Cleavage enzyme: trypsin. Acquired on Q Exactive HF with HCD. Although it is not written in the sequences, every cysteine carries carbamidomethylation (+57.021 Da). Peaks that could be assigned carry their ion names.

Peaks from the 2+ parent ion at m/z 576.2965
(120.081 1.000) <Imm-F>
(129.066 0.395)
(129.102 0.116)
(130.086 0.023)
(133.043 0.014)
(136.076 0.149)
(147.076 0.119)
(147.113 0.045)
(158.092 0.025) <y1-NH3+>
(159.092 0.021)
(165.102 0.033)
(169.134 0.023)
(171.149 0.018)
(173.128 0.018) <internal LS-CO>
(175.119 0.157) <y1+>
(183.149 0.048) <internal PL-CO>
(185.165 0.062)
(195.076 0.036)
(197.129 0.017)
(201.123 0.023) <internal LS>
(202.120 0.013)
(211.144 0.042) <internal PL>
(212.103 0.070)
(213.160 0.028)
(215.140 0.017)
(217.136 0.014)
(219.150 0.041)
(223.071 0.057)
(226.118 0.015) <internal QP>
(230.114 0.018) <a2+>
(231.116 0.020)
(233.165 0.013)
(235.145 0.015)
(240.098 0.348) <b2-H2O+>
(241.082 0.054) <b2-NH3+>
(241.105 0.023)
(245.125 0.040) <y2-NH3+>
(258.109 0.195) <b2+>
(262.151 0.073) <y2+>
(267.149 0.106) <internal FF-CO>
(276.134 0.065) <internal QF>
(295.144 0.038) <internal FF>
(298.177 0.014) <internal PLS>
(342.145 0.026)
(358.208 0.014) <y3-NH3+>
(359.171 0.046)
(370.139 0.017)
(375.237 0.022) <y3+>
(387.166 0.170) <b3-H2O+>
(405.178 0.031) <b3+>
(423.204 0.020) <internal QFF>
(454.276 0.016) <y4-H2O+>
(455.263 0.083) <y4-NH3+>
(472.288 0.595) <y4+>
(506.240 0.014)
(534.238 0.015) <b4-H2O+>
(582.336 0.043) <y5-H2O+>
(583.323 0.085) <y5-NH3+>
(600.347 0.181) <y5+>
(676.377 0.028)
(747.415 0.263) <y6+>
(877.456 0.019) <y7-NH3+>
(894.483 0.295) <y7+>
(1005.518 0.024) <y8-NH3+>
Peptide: EQFFQPLSR (99%)
Modified residues: none | Monoisotopic mass: 1150.5771 Da | Mass error: +1.2 ppm | Share of listed intensity explained: 73% | Backbone bonds with an ion: 7 of 8 | Order not fixed by the main ion series: E1-Q2